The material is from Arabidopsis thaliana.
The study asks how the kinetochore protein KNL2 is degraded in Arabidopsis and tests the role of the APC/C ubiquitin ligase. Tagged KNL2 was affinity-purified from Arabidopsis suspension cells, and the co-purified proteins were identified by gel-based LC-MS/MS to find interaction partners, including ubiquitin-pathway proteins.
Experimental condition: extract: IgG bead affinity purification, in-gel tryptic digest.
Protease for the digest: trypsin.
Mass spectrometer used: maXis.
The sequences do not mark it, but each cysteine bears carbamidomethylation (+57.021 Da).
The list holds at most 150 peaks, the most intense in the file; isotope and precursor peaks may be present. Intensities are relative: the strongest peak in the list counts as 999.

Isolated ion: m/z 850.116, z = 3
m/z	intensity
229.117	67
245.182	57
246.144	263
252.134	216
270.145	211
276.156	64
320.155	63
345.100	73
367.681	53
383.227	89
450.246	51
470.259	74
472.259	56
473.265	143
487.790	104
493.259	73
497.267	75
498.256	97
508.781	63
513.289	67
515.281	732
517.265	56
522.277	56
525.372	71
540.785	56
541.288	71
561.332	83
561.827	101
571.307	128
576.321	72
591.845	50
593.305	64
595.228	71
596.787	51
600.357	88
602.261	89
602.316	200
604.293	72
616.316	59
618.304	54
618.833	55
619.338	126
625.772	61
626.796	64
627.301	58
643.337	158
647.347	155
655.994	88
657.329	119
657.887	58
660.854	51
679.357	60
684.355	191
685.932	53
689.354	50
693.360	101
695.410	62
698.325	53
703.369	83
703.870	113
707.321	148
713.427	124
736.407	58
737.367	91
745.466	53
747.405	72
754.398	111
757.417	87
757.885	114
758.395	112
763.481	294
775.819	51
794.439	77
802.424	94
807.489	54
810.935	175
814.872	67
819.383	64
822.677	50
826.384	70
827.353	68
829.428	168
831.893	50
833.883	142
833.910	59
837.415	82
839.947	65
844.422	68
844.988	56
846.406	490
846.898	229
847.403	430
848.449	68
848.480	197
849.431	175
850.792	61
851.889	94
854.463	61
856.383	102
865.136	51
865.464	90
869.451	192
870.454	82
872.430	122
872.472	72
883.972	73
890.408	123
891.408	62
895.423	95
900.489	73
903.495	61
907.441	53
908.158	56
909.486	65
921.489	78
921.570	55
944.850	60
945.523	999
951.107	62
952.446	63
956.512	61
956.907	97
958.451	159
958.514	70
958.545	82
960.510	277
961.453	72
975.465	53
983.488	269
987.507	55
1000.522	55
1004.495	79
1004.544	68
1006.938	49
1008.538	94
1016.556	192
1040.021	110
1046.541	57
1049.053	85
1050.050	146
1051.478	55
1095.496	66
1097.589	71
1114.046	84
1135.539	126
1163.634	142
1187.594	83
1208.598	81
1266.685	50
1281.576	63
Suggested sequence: [+26.0157]-VETGMIKPGM[+15.9949]VVTFAPTGLTTEVK
Confidence in the match: speculative
Observed mass: 2547.326 Da
What each peak is: 945.523 is y9, 252.134 is internal APT-H2O, 270.145 is internal APT, 848.480 is y8, 1016.556 is y10, 684.355 is b13-H2O^2, 473.265 is y9^2, 1163.634 is y11, 571.307 is internal PTGLTT, 657.329 is b6, 757.885 is b14-H2O^2, 693.360 is b13^2, 802.424 is b15^2, 865.464 is b8-NH3, 921.489 is b9-H2O, 470.259 is b9^2, 593.305 is b11^2, 508.781 is y10^2, 1266.685 is b12-H2O